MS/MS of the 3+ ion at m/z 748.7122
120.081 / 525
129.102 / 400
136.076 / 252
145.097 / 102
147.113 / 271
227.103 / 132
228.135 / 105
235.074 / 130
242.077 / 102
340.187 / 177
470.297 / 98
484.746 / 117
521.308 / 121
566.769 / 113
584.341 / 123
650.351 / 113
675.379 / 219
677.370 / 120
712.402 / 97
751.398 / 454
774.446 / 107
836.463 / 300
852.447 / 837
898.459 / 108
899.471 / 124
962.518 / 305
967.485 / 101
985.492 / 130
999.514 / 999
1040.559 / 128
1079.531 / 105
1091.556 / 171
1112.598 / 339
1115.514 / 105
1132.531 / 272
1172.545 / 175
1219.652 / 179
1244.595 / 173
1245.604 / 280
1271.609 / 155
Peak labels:
- y1 +K, 147.113
- y4 +NFL, 521.308
- y5 +E, 650.351
- y6 +T, 751.398
- y7 +T, 852.447
- y8 +F, 999.514
- y9 +I, 1112.598
- b4, 470.297
- b5 +N, 584.341
- b6 +Q, 712.402
- b8 +AD, 898.459
- b9 +S, 985.492
- b10 +M(ox), 1132.531
- b10^2, 566.769
- b11 +I, 1245.604
- y1-18, 129.102
- b3-17, 340.187
- b9-18, 967.485
- b10-17, 1115.514
- LN internal, 228.135
- SM(ox) internal, 235.074
- immonium F, 120.081
Shortlist: {"IDKLNQADSM(ox)IFTTENFLK": "99%"}
Elemental formula: C99H158N24O33S
Calculated monoisotopic mass: 2243.1144 Da
Source protein: Chaperone protein DnaK (dnaK, A0A2G8I9B2)
Protein positions: 528-546
Taxon: Prevotella intermedia
Order taken from the database: I1-L4, A7-D8, N16-L18

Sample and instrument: Source organism: Prevotella intermedia ATCC 25611 = DSM 20706. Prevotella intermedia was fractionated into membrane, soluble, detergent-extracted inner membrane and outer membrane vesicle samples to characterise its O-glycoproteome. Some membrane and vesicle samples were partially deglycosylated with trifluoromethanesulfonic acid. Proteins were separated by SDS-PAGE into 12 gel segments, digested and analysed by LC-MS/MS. Enzyme used for proteolysis: trypsin. The mass spectrometer used for acquisition was Orbitrap Fusion Lumos.